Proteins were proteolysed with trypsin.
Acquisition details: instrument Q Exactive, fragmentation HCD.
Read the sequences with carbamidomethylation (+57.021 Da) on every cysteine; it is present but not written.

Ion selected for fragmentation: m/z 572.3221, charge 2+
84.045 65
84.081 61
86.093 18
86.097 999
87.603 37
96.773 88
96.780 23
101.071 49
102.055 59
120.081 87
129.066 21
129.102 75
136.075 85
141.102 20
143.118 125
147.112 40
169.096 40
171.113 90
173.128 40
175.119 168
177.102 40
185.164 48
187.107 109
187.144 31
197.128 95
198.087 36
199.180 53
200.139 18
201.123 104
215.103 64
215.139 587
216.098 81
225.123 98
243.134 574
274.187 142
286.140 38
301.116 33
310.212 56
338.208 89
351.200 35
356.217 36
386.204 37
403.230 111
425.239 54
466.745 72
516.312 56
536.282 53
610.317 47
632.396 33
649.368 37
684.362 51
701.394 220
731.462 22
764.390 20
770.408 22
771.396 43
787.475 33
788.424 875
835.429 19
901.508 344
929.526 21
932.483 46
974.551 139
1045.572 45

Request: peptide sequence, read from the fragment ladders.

From precursor m/z 572.3221 and charge 2+, the neutral mass comes to 1142.630 Da.

y series from the C-terminal end, starting value H2O + H+ (19.018):
y1 175.119: +156.101 = R
y2 274.187: +99.068 = V
y3 403.230: +129.043 = E
y4 516.312: +113.082 = L/I
y6 701.394: +185.082 = perhaps A + N, or G + Q (order unknown)
y7 788.424: +87.030 = S
y8 901.508: +113.084 = L/I
End of the y ladder to MH+: 242.13 = perhaps E + L/I, or K + N (order unknown)

b series (read from the N-terminus; start 1.007, a proton):
b2 243.134: +242.127 = perhaps E + L/I, or K + N (order unknown)
b3 356.217: +113.083 = L/I

So far the sequence reads [gap 242.127]LS[gap 185.082]LEVR, with masses in place of the unread parts. Each L may be isoleucine.

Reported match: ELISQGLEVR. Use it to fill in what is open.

Gap 242.127 -> EL (242.127)
Gap 185.082 -> QG (185.080)
Its calculated mass is 1142.630 Da, and the precursor gives 1142.630.

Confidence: 0.99
Annotation: 84.045 immonium E-H2O | 86.097 immonium L/I | 101.071 immonium Q | 102.055 a1 | 143.118 internal-GL-CO | 171.113 internal-GL | 173.128 internal-IS-CO | 175.119 y1 | 198.087 internal-SQ-H2O | 201.123 internal-IS | 215.139 a2 | 216.098 internal-SQ | 225.123 b2-H2O | 243.134 b2 | 274.187 y2 | 338.208 b3-H2O | 351.200 y6++ | 356.217 b3 | 386.204 y3-NH3 | 403.230 y3 | 425.239 b4-H2O | 516.312 y4 | 610.317 b6-H2O | 684.362 y6-NH3 | 701.394 y6 | 770.408 y7-H2O | 771.396 y7-NH3 | 788.424 y7 | 901.508 y8